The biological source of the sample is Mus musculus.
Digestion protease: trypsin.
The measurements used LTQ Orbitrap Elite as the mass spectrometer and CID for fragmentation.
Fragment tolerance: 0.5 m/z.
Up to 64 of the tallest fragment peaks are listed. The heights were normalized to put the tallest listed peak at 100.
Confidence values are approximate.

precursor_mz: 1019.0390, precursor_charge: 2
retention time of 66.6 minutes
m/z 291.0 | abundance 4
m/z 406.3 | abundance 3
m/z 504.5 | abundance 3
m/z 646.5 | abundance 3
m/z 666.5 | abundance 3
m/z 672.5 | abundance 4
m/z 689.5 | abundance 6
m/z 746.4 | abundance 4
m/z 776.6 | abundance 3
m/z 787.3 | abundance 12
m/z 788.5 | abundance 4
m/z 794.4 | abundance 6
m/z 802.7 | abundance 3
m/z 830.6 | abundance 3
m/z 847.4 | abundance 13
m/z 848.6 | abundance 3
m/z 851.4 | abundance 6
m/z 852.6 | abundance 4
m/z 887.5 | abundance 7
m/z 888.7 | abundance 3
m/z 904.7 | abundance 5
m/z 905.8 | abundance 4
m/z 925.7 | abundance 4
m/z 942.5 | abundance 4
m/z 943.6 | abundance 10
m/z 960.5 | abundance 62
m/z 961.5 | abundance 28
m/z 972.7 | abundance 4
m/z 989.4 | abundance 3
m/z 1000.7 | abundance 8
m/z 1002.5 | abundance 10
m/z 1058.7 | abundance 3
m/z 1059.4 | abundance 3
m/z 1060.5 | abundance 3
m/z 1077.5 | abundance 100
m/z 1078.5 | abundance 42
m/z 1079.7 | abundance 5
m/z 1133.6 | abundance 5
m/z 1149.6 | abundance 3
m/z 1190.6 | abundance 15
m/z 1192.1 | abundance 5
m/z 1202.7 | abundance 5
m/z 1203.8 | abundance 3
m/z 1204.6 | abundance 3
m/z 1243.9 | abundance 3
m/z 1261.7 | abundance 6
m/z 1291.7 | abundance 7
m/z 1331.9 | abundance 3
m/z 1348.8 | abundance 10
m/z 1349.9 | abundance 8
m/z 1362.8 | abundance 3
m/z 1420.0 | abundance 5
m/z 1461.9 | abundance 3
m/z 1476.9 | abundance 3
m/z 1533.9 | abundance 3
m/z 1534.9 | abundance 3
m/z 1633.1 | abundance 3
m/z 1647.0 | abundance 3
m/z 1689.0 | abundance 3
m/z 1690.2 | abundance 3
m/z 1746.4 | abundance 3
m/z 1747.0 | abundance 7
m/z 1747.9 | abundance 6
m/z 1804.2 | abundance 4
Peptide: YKVLNASAIPEGQFIDSK(+57.02) - toss-up / YKVLNASAIPEGQFID(+57.02)SK - long shot / YKVLNASAIPE(+57.02)GQFIDSK - long shot
The site of the modification is ambiguous.
Peak assignments for the first candidate:
mz,ion
406.3,y3
666.5,y5
672.5,b6-NH3
689.5,b6
776.6,b7
794.4,y6
830.6,b8-NH3
847.4,b8
851.4,y7
852.6,y7 iso1
942.5,b9-H2O
943.6,b9-NH3
960.5,b9
961.5,b9 iso1
1059.4,y9-H2O
1077.5,y9
1078.5,y9 iso1
1190.6,y10
1261.7,y11
1348.8,y12
1349.9,y12 iso1
1533.9,y14
1534.9,y14 iso1
1747.0,b16
1747.9,b16 iso1